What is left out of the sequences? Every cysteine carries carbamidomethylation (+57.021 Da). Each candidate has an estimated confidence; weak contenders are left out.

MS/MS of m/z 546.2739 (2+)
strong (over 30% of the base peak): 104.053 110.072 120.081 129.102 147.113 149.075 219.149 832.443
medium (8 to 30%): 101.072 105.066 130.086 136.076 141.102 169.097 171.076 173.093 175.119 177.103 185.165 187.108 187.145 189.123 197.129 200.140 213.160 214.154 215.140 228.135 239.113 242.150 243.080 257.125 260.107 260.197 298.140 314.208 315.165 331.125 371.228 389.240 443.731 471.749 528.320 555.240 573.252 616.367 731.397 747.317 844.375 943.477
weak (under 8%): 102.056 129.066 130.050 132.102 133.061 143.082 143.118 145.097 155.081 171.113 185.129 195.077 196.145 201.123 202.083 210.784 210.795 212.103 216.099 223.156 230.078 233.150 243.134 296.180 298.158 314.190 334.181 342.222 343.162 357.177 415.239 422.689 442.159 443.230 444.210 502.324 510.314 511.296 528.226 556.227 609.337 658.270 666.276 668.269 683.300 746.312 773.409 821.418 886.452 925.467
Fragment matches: {"y1 +K": 147.113, "y2 +L": 260.197, "y3 +E": 389.240, "y4 +L": 502.324, "y5 +N": 616.367, "y6 +D": 731.397, "y7 +T": 832.443, "b2 +MQ": 260.107, "y1-H2O": 129.102, "y1-NH3": 130.086, "y3-H2O": 371.228, "y8-NH3": 943.477, "y8-H2O++": 471.749, "b2-NH3": 243.080, "TDN internal": 331.125, "DNL internal": 343.162, "NLE internal": 357.177, "TDNL internal": 444.210, "imm(Q)": 101.072, "imm(E)": 102.056, "imm(M)": 104.053}
Candidate sequences: {"MQTDNLELK": "99%"}
Mods: none; Monoisotopic mass: 1090.5329 Da; Mass error: +0.4 ppm; Share of listed intensity explained: 35%; Backbone bonds with an ion: 7 of 8; Observed mass: 1090.533 Da; Order taken from the database: M1-Q2

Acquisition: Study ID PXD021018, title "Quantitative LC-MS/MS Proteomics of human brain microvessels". The sample analysed here came from Homo sapiens. The sample: material: brain microvessels; extract: tryptic peptides (FASP). Peptides were generated by digestion with trypsin. Spectra were recorded on Q Exactive HF using HCD fragmentation.